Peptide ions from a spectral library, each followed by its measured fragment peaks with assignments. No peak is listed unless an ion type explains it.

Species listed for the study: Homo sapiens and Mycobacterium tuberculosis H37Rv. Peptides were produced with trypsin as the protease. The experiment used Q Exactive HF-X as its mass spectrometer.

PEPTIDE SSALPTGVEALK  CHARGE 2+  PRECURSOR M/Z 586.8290
BEGIN PEAKS
102.055 <0.16> (imm. E)
129.102 <0.18> (y1-H2O)
130.086 <0.10> (y1-NH3)
147.113 <0.29> (y1)
157.061 <0.22> (b2-H2O)
228.098 <0.73> (b3-H2O)
246.108 <0.56> (b3)
260.197 <0.12> (y2)
407.735 <0.24> (y8(2+))
460.277 <0.08> (y4)
555.273 <0.09> (int(PTGVEA))
616.365 <0.08> (y6)
717.413 <0.11> (y7)
814.466 <1.00> (y8)
927.550 <0.08> (y9)
END PEAKS
Conf.: 0.99

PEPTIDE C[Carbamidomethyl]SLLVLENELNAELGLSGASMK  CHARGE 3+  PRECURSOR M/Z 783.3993
BEGIN PEAKS
102.055 <0.24> (imm. E)
129.102 <0.69> (y1-H2O)
130.086 <0.21> (y1-NH3)
143.118 <0.11> (int(LG-CO))
147.113 <0.38> (y1)
171.113 <0.11> (int(LG))
185.165 <0.23> (int(LV-CO))
213.159 <0.17> (int(LV))
216.097 <0.11> (int(SGA))
226.082 <0.11> (int(EN-H2O))
228.134 <0.11> (int(LN))
243.133 <0.12> (int(LE))
244.093 <0.22> (int(EN))
248.069 <0.14> (b2)
284.196 <0.12> (int(LGL))
343.142 <0.27> (b3-H2O)
361.154 <0.39> (b3)
365.185 <0.23> (y3)
474.237 <0.33> (b4)
486.217 <0.11> (int(LENE))
493.243 <0.28> (y5)
573.305 <0.30> (b5)
580.275 <0.41> (y6)
686.389 <0.15> (b6)
693.359 <0.20> (y7)
750.380 <1.00> (y8)
863.464 <0.54> (y9)
992.505 <0.30> (y10)
1058.518 <0.21> (b9)
1063.545 <0.23> (y11)
1177.587 <0.35> (y12)
END PEAKS
Conf.: 0.99

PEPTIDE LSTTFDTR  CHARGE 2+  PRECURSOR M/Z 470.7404
BEGIN PEAKS
120.081 <1.00> (imm. F)
173.128 <0.32> (a2)
175.119 <0.34> (y1)
201.124 <0.28> (b2)
276.166 <0.90> (y2)
538.261 <0.20> (y4)
639.312 <0.26> (y5)
740.355 <0.51> (y6)
827.389 <0.44> (y7)
END PEAKS
Conf.: 0.99

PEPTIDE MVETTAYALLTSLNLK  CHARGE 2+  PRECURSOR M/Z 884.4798
BEGIN PEAKS
102.055 <0.09> (imm. E)
104.053 <0.21> (imm. M)
129.102 <0.24> (y1-H2O)
130.086 <0.09> (y1-NH3)
136.076 <0.28> (imm. Y)
147.113 <0.16> (y1)
157.133 <0.19> (int(AL-CO))
185.128 <0.22> (int(AL))
199.180 <0.08> (int(LL-CO))
203.121 <1.00> (a2)
227.175 <0.11> (int(LL))
228.134 <0.08> (int(LN))
229.118 <0.11> (int(VE))
231.116 <0.51> (b2)
260.197 <0.09> (y2)
357.213 <0.09> (y3-NH3)
360.159 <0.19> (b3)
374.240 <0.22> (y3)
487.324 <0.13> (y4)
574.355 <0.26> (y5)
675.404 <0.34> (y6)
788.488 <0.27> (y7)
901.572 <0.25> (y8)
972.609 <0.31> (y9)
1135.672 <0.35> (y10)
1206.710 <0.19> (y11)
1307.758 <0.11> (y12)
1408.807 <0.09> (y13)
END PEAKS
Conf.: 0.99